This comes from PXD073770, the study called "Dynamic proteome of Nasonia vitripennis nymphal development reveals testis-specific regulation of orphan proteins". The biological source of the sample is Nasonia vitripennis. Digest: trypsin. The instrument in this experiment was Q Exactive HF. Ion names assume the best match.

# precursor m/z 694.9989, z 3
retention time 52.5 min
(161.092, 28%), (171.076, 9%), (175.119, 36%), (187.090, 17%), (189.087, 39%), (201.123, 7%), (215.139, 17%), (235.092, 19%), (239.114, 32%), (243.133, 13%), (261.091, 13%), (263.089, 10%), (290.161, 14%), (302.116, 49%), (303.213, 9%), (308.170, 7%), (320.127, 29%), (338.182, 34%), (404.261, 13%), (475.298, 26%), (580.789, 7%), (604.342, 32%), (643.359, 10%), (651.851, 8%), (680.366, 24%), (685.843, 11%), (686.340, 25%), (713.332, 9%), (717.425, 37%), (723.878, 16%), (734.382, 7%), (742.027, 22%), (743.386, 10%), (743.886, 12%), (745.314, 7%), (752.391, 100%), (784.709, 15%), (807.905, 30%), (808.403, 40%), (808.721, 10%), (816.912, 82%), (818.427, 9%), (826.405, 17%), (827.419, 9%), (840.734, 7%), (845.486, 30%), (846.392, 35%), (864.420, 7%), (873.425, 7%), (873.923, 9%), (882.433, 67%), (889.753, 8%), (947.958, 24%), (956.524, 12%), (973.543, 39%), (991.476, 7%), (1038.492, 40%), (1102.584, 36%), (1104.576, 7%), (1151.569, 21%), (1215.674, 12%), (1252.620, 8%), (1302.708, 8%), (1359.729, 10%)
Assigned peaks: y1 +R = 175.119 | y2 +K = 303.213 | y3 +T = 404.261 | y4 +A = 475.298 | y5 +E = 604.342 | y6 +L = 717.425 | y7 +Q = 845.486 | y8 +Q = 973.543 | y9 +E = 1102.584 | y10 +L = 1215.674 | y11 +S = 1302.708 | y11^2+ = 651.851 | y12 +G = 1359.729 | y12^2+ = 680.366 | y13^2+ +S = 723.878 | y14^2+ +G = 752.391 | y15^2+ +E = 816.912 | y16^2+ +M = 882.433 | y17^2+ +M = 947.958 | y18^2+ +S = 991.476 | b2 +TS = 189.087 | b3 +M = 320.127 | y8-17 = 956.524 | y14-18^2+ = 743.386 | y14-17^2+ = 743.886 | y15-18^2+ = 807.905 | y15-17^2+ = 808.403 | y16-18^2+ = 873.425 | y16-17^2+ = 873.923 | b2-18 = 171.076 | b3-18 = 302.116 | a2 = 161.092 | internal SL = 201.123 | internal LE-28 = 215.139 | internal MM-28 = 235.092 | internal LE = 243.133 | internal ME = 261.091 | internal MM = 263.089
Shortlist:
1) TSMMEGSGSLEQQLEATKR: confident
Molecular formula: C83H143N25O33S2; Monoisotopic mass: 2081.9722 Da; Matched intensity: 71%